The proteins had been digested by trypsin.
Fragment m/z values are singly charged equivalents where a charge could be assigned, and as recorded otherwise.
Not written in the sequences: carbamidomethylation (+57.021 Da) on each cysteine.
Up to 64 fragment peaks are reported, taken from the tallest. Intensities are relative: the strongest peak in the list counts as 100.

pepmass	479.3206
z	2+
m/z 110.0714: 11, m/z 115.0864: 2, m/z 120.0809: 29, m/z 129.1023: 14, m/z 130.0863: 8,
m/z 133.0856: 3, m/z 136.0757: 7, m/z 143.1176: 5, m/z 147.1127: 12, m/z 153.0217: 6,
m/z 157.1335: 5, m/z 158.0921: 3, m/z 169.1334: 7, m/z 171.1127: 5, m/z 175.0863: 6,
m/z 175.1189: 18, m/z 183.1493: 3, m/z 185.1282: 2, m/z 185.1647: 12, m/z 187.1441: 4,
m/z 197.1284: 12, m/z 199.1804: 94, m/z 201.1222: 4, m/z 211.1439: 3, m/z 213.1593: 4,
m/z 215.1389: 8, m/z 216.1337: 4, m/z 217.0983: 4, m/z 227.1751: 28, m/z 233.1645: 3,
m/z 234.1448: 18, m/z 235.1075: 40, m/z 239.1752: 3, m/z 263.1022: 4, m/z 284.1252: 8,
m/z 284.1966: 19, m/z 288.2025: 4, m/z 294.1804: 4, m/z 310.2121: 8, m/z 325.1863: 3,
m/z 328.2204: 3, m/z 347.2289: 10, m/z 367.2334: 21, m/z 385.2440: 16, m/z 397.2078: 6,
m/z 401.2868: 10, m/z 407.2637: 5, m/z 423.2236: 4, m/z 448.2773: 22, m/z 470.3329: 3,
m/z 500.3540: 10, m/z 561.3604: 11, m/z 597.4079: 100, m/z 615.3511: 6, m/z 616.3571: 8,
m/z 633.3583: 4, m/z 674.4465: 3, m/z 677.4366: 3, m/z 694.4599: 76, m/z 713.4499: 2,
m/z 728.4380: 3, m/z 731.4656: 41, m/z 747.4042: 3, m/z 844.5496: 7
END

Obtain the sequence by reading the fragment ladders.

The precursor, m/z 479.3206 with charge state 2+, has neutral mass 956.627 Da.

Reading from the C-terminal end, the y series starts at water plus a proton (19.018):
y1 147.1127: +128.0949 = K
y2 234.1448: +87.0321 = S
y3 347.2289: +113.0841 = L/I
y4 448.2773: +101.0484 = T
y5 561.3604: +113.0831 = L/I
y6 674.4465: +113.0861 = L/I
y7 731.4656: +57.0191 = G
y8 844.5496: +113.0840 = L/I
Subtract the last y ion from the whole peptide (MH+): 113.08 = L/I

From a start of one proton (1.007), the b ions read from the N-terminal end:
b2 227.1751: +226.1678 = a gap consistent with L/I + L/I
b3 284.1966: +57.0215 = G

The matched peptide reads LLGLITLSK and has a calculated mass of 956.627 Da. The steps do not tell L from I, so the letters chosen there are not shown by the ladders.

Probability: 99%
Peak labels: 129.1023 y1-H2O, 130.0863 y1-NH3, 147.1127 y1, 199.1804 a2, 216.1337 y2-H2O, 227.1751 b2, 234.1448 y2, 284.1966 b3, 310.2121 internal LIT-H2O, 328.2204 internal LIT, 347.2289 y3, 385.2440 internal GLIT, 448.2773 y4, 561.3604 y5, 674.4465 y6, 713.4499 y7-H2O, 731.4656 y7, 844.5496 y8